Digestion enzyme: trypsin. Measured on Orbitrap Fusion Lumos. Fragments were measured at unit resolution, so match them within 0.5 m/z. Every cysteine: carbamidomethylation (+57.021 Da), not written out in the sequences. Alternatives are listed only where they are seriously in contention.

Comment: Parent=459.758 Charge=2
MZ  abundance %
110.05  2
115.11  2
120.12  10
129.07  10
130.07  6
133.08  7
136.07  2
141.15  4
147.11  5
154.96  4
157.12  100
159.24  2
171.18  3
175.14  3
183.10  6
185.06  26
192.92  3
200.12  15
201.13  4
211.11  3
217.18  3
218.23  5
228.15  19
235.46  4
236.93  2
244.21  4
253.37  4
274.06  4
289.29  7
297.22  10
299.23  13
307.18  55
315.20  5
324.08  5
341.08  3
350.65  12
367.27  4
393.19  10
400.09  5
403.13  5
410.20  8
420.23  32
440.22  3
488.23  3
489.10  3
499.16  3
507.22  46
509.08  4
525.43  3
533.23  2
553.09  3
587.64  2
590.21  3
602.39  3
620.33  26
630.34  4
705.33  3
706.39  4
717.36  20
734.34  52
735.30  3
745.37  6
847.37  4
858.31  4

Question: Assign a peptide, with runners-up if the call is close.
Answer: ALNLSLCK 0.99

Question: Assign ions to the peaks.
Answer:
y1-H2O	129.07
y1	147.11
a2	157.12
b2	185.06
b3	299.23
y2	307.18
y3	420.23
y4	507.22
y5-H2O	602.39
y5	620.33
y6-NH3	717.36
y6	734.34
y6+i	735.30
y7	847.37

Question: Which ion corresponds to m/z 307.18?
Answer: That peak, m/z 307.18, is y2: the last 2 residues (CK), charge 1+.

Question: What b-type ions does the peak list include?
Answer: b2 and b3.

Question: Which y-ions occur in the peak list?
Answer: y1, y2, y3, y4, y5, y6 and y7.

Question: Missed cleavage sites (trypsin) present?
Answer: Count: 0.